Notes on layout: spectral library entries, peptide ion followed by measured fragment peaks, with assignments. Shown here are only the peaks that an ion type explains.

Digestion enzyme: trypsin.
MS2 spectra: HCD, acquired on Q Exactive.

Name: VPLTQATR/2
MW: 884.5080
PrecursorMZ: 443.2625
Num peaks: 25
101.072 14 Imm-Q
112.088 7 Imm-R-17
158.093 8 y1-17
169.134 23 a2
175.119 34 y1
183.150 68 int PL-28
187.145 6 int LT-28
197.129 25 b2
211.144 29 int PL
215.139 5 int LT
230.114 4 int TQ
259.139 4 y2-17
276.167 5 y2
312.194 4 int PLT
330.178 4 y3-17
336.195 4 y6-18^2
347.204 11 y3
384.723 27 y7-18^2
393.728 61 y7^2
457.250 4 y4-18
475.264 19 y4
576.311 100 y5
671.389 6 y6-18
689.395 68 y6
786.448 32 y7
Match confidence: 99%

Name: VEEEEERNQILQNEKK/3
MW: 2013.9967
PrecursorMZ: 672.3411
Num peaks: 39
101.072 11 Imm-Q
102.056 28 Imm-E
129.103 66 y1-18
130.087 11 y1-17
147.113 20 y1
201.124 100 a2
226.083 4 int NE-18
229.119 62 b2
231.098 6 int EE-28
241.082 9 int EE-18
242.150 9 int QI
243.109 4 int NQ
244.094 6 int NE
257.198 4 y2-18
259.093 11 int EE
275.208 21 y2
358.160 5 b3
372.190 3 int NEK
404.251 4 y3
518.295 11 y4
628.342 4 y5-18
629.326 6 y5-17
635.866 4 y10^2
646.354 8 y5
700.389 8 y11^2
700.888 8 y11^2 iso1
756.392 3 y12-17^2
759.439 19 y6
764.908 10 y12^2
820.917 6 y13-17^2
829.429 14 y13^2
829.930 19 y13^2 iso1
884.949 10 y14-18^2
885.446 15 y14-17^2
893.953 48 y14^2
894.453 59 y14^2 iso1
949.467 7 y15-18^2
949.967 14 y15-17^2
958.471 27 y15^2
Match confidence: 99%

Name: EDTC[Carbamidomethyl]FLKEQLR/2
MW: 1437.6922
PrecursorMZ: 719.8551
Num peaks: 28
101.072 31 Imm-Q
102.056 25 a1
112.088 11 Imm-R-17
120.081 70 Imm-F
133.043 44 Imm-C(cam)
158.093 15 y1-17
175.119 88 y1
217.081 16 a2
227.067 27 b2-18
242.187 9 int LK
245.077 35 b2
258.145 12 int KE
262.086 24 int TC[Carbamidomethyl]
271.177 9 y2-17
280.112 15 int C[Carbamidomethyl]F-28
288.203 18 y2
308.106 11 int C[Carbamidomethyl]F
328.113 20 b3-18
416.262 33 y3
488.145 16 b4-18
545.306 71 y4
547.296 38 y8^2
597.819 60 y9^2
673.401 100 y5
710.850 58 precursor-18^2
786.486 83 y6
933.555 69 y7
1093.581 28 y8
Match confidence: 99%

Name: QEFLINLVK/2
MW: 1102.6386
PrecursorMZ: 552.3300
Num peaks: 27
101.072 23 a1
102.056 11 Imm-E
120.081 100 Imm-F
129.103 35 y1-18
130.087 17 y1-17
147.113 30 y1
199.180 6 int LI-28
227.177 3 int LI
228.134 20 int IN
230.114 13 a2
233.165 17 int FL-28
240.098 6 b2-18
241.083 6 b2-17
246.182 16 y2
258.111 4 b2
261.158 6 int FL
341.219 11 int LIN
359.266 4 y3
387.165 4 b3-18
473.309 11 y4
500.251 11 b4-18
543.320 15 precursor-18^2
586.391 22 y5
699.475 6 y6
727.377 17 b6-18
840.459 5 b7-18
846.542 13 y7
Match confidence: 99%